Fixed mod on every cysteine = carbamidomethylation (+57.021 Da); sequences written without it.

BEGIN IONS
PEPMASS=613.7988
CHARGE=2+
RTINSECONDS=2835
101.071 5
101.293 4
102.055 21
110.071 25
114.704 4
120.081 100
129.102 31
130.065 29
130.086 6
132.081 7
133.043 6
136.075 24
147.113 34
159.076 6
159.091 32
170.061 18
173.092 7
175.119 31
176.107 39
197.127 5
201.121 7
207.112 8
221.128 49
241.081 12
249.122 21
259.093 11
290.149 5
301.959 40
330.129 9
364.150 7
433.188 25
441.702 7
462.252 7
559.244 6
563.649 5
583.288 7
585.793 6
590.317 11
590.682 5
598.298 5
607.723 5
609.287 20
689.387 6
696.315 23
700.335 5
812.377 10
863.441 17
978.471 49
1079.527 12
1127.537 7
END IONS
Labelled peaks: 147.11 is y1 +K, 462.25 is y4 +SDI, 590.32 is y5 +Q, 689.39 is y6 +V, 863.44 is y8 +SS, 978.47 is y9 +D, 1079.53 is y10 +T, 249.12 is b2 +FT, 364.15 is b3 +D, 129.10 is y1-H2O, 130.09 is y1-NH3, 221.13 is a2, 101.07 is imm Q, 120.08 is imm F
Top candidate: FTDSSVQSDIK
Match confidence: 99%
Intensity explained: 42% | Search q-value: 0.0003 | Protein: Heat shock 70 kDa protein 3 (HSP70-3, O65719) | Residues: 81-91 | Measured neutral mass: 1225.583 Da | Order taken from the database: S8-I10

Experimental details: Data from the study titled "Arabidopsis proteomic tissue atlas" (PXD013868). The specimen is from Arabidopsis thaliana. Recorded for this sample: strain: Columbia-0; genotype: wild type. Proteins were subjected to digestion with trypsin. Acquired on Q Exactive HF with HCD.